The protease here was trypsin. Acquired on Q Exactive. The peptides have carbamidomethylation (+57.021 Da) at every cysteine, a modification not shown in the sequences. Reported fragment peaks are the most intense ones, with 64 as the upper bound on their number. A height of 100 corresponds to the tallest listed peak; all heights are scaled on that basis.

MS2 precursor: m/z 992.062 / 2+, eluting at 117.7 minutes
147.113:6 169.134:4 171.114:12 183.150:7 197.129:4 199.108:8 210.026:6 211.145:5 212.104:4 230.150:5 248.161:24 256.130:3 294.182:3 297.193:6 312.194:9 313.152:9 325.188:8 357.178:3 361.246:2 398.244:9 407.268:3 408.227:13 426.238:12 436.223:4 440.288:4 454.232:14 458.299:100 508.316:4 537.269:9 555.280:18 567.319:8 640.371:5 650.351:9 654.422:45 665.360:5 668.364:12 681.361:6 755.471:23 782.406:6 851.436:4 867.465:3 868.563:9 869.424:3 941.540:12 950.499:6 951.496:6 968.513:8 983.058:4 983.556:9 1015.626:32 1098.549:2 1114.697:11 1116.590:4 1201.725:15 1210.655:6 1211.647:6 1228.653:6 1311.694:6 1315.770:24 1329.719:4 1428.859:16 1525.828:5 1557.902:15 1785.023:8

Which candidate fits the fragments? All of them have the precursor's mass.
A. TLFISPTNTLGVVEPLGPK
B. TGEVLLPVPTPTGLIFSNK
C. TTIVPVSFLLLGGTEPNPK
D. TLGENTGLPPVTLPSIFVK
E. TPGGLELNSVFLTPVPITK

TPGGLELNSVFLTPVPITK, listed as E. Number of matched b and y ions: 3 for A, 2 for B, 2 for C, 2 for D and 27 for E.

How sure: 0.99
Annotation:
m/z 147.113: y1
m/z 169.134: int(PV-CO)
m/z 171.114: a2
m/z 183.150: int(PI-CO)
m/z 197.129: int(PV)
m/z 199.108: b2
m/z 211.145: int(PI)
m/z 212.104: int(PGG)
m/z 230.150: y2-H2O
m/z 248.161: y2
m/z 256.130: b3
m/z 294.182: int(PVP)
m/z 312.194: int(LTP)
m/z 313.152: b4
m/z 325.188: int(PGGL)
m/z 357.178: int(ELN)
m/z 361.246: y3
m/z 398.244: a5
m/z 407.268: int(PVPI)
m/z 408.227: b5-H2O
m/z 426.238: b5
m/z 440.288: y4-H2O
m/z 454.232: int(PGGLE)
m/z 458.299: y4
m/z 508.316: y9(2+)
m/z 537.269: b6-H2O
m/z 555.280: b6
m/z 567.319: int(PGGLEL)
m/z 640.371: a7
m/z 650.351: b7-H2O
m/z 654.422: y6
m/z 668.364: b7
m/z 755.471: y7
m/z 782.406: b8
m/z 851.436: b9-H2O
m/z 868.563: y8
m/z 941.540: y18(2+)
m/z 950.499: b10-H2O
m/z 951.496: b10-NH3
m/z 968.513: b10
m/z 983.058: p-H2O(2+)
m/z 983.556: p-NH3(2+)
m/z 1015.626: y9
m/z 1098.549: b11-NH3
m/z 1114.697: y10
m/z 1201.725: y11
m/z 1210.655: b12-H2O
m/z 1211.647: b12-NH3
m/z 1228.653: b12
m/z 1311.694: b13-H2O
m/z 1315.770: y12
m/z 1329.719: b13
m/z 1428.859: y13
m/z 1525.828: b15
m/z 1557.902: y14
m/z 1785.023: y17